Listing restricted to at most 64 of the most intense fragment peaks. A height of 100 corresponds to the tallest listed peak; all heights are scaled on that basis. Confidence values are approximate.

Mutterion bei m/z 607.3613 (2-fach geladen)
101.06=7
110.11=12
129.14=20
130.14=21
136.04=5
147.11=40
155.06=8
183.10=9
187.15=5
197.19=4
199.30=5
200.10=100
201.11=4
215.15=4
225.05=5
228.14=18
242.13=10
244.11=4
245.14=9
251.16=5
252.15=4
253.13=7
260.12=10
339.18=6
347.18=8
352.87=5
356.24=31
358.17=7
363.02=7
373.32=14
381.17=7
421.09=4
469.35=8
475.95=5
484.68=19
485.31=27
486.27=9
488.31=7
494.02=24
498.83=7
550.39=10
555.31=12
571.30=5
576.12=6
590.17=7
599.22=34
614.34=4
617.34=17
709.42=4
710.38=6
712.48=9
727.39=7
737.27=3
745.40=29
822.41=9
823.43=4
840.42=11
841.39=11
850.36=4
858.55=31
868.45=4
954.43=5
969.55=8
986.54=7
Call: NIQIKEDLIK, 99%
PTMs: none
Formula: C54H96N14O17
Mass error: +0.2 ppm
Backbone bonds with an ion: 9 of 9
Stretches of unproven order: none
Peak annotations:
- 147.11: y(1)
- 260.12: y(2)
- 373.32: y(3)
- 488.31: y(4)
- 617.34: y(5)
- 745.40: y(6)
- 858.55: y(7)
- 986.54: y(8)
- 494.02: y(8)(2+)
- 550.39: y(9)(2+)
- 228.14: b(2)
- 356.24: b(3)
- 469.35: b(4)
- 841.39: b(7)
- 954.43: b(8)
- 129.14: y(1)-H2O
- 130.14: y(1)-NH3
- 242.13: y(2)-H2O
- 727.39: y(6)-H2O
- 840.42: y(7)-H2O
- 969.55: y(8)-NH3
- 339.18: b(3)-NH3
- 709.42: b(6)-NH3
- 200.10: a(2)
- 599.22: p-NH3(2+)

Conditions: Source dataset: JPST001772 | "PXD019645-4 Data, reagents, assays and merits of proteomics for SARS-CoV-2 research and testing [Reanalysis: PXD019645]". The protein sample was treated with trypsin for digestion. The data come from Orbitrap Fusion Lumos. Fragments were measured at unit resolution, so match them within 0.5 m/z.